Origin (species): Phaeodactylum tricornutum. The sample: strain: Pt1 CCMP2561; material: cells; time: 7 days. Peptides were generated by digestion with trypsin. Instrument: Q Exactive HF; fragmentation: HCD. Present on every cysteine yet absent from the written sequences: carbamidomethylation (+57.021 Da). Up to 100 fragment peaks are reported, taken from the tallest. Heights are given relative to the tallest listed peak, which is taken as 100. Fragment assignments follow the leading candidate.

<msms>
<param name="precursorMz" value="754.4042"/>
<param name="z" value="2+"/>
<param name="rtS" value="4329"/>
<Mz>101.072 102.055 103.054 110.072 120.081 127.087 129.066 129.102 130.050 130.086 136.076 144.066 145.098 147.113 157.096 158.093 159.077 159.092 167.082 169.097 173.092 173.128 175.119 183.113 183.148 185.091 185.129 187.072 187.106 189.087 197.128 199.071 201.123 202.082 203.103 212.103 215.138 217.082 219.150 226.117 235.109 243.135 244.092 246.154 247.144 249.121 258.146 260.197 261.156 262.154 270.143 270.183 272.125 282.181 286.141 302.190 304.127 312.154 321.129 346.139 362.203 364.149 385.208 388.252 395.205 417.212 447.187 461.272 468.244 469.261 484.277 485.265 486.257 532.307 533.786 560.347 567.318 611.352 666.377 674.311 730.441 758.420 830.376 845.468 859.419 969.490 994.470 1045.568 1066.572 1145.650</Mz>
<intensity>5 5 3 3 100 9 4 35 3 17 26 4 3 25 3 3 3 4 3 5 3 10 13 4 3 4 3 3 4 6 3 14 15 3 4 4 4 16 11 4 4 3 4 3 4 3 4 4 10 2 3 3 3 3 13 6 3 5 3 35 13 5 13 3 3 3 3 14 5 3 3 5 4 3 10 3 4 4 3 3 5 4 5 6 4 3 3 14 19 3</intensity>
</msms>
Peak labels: 147.113 y1 +K; 261.156 y2 +N; 362.203 y3 +T; 461.272 y4 +V; 560.347 y5 +V; 730.441 y7 +GL; 845.468 y8 +D; 217.082 b2 +DT; 364.149 b3 +F; 129.102 y1-H2O; 130.086 y1-NH3; 199.071 b2-H2O; 346.139 b3-H2O; 189.087 a2; 173.128 internal VT-CO; 183.113 internal VT-H2O; 201.123 internal VT; 219.150 internal FV-CO; 247.144 internal FV; 249.121 internal TF; 270.183 internal GLV; 272.125 internal VDG; 286.141 internal DGL; 385.208 internal VDGL; 120.081 immonium F
Call: DTFVTVDGLVVTNK
Match confidence: firm
PTMs: none; Precursor mass error: +0.6 ppm; Intensity explained: 56%; Backbone bonds with an ion: 9 of 13; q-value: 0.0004; Protein: UTP-monosaccharide-1-phosphate uridylyltransferase (PHATRDRAFT_23639, B7GCG1); Taxon: Phaeodactylum tricornutum